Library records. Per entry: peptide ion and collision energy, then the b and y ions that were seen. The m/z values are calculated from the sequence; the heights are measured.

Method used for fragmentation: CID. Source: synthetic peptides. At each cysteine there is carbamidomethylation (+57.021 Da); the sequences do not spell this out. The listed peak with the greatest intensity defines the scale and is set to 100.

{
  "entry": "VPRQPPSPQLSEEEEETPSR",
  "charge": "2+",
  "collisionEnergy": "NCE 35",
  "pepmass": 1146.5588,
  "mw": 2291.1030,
  "mzs": [1048.498, 1811.829, 1832.866, 460.251, 906.418, 847.379, 976.422, 1574.781, 1316.696, 718.337, 1445.738, 589.294, 1703.823, 1530.692, 481.288, 1192.496, 1097.025, 1714.777, 1617.724, 1100.621, 1305.580, 1939.888, 987.537, 1105.464, 1933.914, 359.204, 353.230, 762.426, 1187.653, 967.461, 859.478, 765.850, 717.323, 658.852, 787.894, 675.394, 1015.987, 1059.503, 596.752, 916.937, 1433.639, 550.814, 970.448, 723.373, 852.415, 578.341, 809.366, 594.330, 653.294],
  "intensities": [100, 27, 18, 15, 14, 14, 13, 12, 12, 12, 11, 10, 10, 9, 8, 6, 6, 5, 4, 4, 4, 3, 3, 3, 3, 3, 3, 2, 2, 1, 1, 1, 1, 1, 1, 1, 1, 1, 1, 1, 1, 1, 1, 1, 1, 1, 1, 1, 1],
  "assignment": ["y18^2", "y16", "b16", "y4", "y16^2", "y7", "y8", "b14", "b12", "y6", "b13", "y5", "b15", "y13", "b4", "y10", "y19^2", "y15", "y14", "b10", "y11", "y17", "b9", "y9", "b17", "y3", "b3", "b7", "b11", "b17^2", "b8", "y13^2", "y12^2", "b12^2", "b14^2", "b6", "b18^2", "b19^2", "y10^2", "b16^2", "y12", "b10^2", "y17^2", "b13^2", "b15^2", "b5", "y14^2", "b11^2", "y11^2"]
}

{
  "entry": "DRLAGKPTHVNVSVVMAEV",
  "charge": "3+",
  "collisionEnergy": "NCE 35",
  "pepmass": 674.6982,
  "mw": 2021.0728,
  "mzs": [888.483, 852.964, 787.444, 953.004, 738.426, 737.910, 954.030, 839.473, 644.860, 449.206, 647.343, 641.373, 548.275, 318.166, 595.325, 688.376, 538.304, 247.129, 734.375, 833.444, 755.408, 875.980, 1046.555, 385.219, 819.438, 456.257, 947.487, 513.278, 691.361, 976.532, 272.135, 228.632, 420.240, 1075.601, 257.143, 1189.644, 321.190, 1183.614, 1381.714, 1284.662, 1288.712],
  "intensities": [100, 75, 41, 40, 14, 14, 11, 5, 5, 4, 4, 3, 3, 2, 2, 2, 2, 2, 2, 2, 1, 1, 1, 1, 1, 1, 1, 1, 1, 1, 1, 1, 1, 1, 1, 1, 1, 1, 1, 1, 1],
  "assignment": ["b17^2", "b16^2", "b15^2", "b18^2", "b7", "b14^2", "y18^2", "b8", "b12^2", "y4", "y6", "b6", "y5", "y3", "b11^2", "b13^2", "b10^2", "y2", "y7", "y8", "y14^2", "y17^2", "y10", "b3", "y16^2", "b4", "y9", "b5", "y13^2", "b9", "b2", "b4^2", "b8^2", "b10", "b5^2", "b11", "b6^2", "y11", "y13", "y12", "b12"]
}

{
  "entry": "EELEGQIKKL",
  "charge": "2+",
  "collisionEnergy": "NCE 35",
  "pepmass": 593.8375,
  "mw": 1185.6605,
  "mzs": [686.299, 686.456, 464.795, 528.290, 260.197, 815.499, 928.583, 388.292, 529.316, 501.219, 501.376, 799.383, 259.092, 927.478, 408.253, 372.177, 343.732, 315.221, 1055.573, 629.434, 558.241, 464.243, 1057.625],
  "intensities": [100, 100, 81, 74, 51, 37, 37, 36, 28, 27, 27, 26, 22, 14, 10, 9, 7, 5, 4, 4, 2, 2, 1],
  "assignment": ["b6", "y6", "y8^2", "b9^2", "y2", "y7", "y8", "y3", "y9^2", "b4", "y4", "b7", "b2", "b8", "y7^2", "b3", "y6^2", "y5^2", "b9", "y5", "b5", "b8^2", "y9"]
}

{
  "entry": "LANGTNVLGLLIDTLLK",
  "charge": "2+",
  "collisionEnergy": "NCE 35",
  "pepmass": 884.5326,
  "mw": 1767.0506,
  "mzs": [985.629, 1098.713, 815.524, 702.440, 589.356, 1311.825, 1197.782, 928.608, 783.436, 670.352, 474.329, 953.541, 827.991, 792.472, 1179.710, 1066.625, 840.457, 1469.894, 1294.737, 1412.872, 571.283, 735.451, 373.281, 457.241, 1395.784, 1508.868, 1621.952, 706.940, 656.416, 260.197, 599.394, 299.171, 493.318, 356.193, 1583.937],
  "intensities": [100, 84, 45, 30, 23, 16, 16, 14, 14, 9, 9, 8, 7, 7, 6, 6, 5, 5, 4, 4, 2, 2, 2, 2, 2, 2, 1, 1, 1, 1, 1, 1, 1, 1, 1],
  "assignment": ["y9", "y10", "y7", "y6", "y5", "y12", "y11", "y8", "b8", "b7", "y4", "b10", "y16^2", "y15^2", "b12", "b11", "b9", "y14", "b13", "y13", "b6", "y14^2", "y3", "b5", "b14", "b15", "b16", "y13^2", "y12^2", "y2", "y11^2", "b3", "y9^2", "b4", "y15"]
}

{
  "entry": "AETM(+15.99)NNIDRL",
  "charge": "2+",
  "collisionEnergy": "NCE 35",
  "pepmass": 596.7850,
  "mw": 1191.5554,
  "mzs": [496.745, 531.238, 403.230, 744.400, 516.314, 288.203, 992.483, 891.435, 630.357, 790.340, 905.367, 201.087, 449.170, 677.256, 563.213, 446.221, 561.266, 302.135, 1061.468, 372.704, 1121.526],
  "intensities": [100, 92, 35, 24, 18, 15, 15, 10, 10, 10, 7, 4, 4, 4, 4, 3, 3, 3, 1, 1, 1],
  "assignment": ["y8^2", "b9^2", "y3", "y6", "y4", "y2", "y8", "y7", "y5", "b7", "b8", "b2", "b4", "b6", "b5", "y7^2", "y9^2", "b3", "b9", "y6^2", "y9"]
}